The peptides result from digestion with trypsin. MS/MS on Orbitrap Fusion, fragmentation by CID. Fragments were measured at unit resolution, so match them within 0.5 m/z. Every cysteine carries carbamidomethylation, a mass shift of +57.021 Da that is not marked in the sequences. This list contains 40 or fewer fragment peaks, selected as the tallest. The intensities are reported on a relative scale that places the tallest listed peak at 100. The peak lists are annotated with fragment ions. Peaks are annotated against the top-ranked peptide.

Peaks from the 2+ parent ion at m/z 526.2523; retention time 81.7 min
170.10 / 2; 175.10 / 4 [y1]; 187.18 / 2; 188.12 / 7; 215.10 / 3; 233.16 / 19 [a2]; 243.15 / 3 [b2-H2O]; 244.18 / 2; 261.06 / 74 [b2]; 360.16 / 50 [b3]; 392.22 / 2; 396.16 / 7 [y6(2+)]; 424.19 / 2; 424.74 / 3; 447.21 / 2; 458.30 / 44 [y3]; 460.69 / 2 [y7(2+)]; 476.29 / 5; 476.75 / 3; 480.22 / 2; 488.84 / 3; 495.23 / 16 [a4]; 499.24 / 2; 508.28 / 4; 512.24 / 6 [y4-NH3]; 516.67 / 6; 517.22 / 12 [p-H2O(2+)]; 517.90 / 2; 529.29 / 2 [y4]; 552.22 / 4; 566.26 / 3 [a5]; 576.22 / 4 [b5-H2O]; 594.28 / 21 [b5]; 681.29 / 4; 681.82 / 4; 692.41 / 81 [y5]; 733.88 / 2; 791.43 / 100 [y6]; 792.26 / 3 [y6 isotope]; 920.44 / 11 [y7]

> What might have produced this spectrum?
MEVYAPWR (high)

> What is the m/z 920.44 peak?
Identity of m/z 920.44: y7 - the last 7 residues (EVYAPWR), charge 1+.

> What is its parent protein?
argininosuccinate synthase (AB1Y20_014531, A0AB34IC99), residues 144 to 151.

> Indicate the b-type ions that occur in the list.
b2, b3 and b5.

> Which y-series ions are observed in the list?
y1, y3, y4, y5, y6 and y7.